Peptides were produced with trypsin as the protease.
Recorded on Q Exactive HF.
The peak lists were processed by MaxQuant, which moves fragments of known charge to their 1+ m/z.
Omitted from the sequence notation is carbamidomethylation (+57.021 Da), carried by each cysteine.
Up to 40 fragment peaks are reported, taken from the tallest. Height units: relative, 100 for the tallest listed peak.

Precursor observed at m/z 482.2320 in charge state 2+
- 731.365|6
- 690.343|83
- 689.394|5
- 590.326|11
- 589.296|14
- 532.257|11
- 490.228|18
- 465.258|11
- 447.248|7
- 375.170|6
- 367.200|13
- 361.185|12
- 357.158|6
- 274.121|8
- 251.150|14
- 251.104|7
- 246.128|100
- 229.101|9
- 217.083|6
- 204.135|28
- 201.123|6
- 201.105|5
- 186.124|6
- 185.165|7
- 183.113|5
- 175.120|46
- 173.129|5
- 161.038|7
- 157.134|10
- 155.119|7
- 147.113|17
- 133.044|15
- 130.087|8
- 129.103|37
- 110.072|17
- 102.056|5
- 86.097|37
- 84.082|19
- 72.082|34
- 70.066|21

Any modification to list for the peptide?
No modification to report.

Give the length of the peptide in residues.
8 residues in total.

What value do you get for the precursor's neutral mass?
That works out to 962.449 Da: (m/z − 1.00728) × 2.

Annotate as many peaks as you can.
m/z 175.12: y1 +R
m/z 361.19: y3 +AD
m/z 490.23: y4 +E
m/z 589.30: y5 +V
m/z 690.34: y6 +T
m/z 274.12: b2 +CI
m/z 375.17: b3 +T
m/z 357.16: b3-18
m/z 133.04: a1
m/z 246.13: a2
m/z 173.13: int TV-28
m/z 183.11: int TV-18
m/z 201.12: int TV
m/z 72.08: imm(V)
m/z 86.10: imm(L/I)
m/z 102.06: imm(E)

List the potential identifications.
CITVEADR
Reliability: firm

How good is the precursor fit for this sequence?
Theoretical m/z = 482.2318, thus error = +0.3 ppm.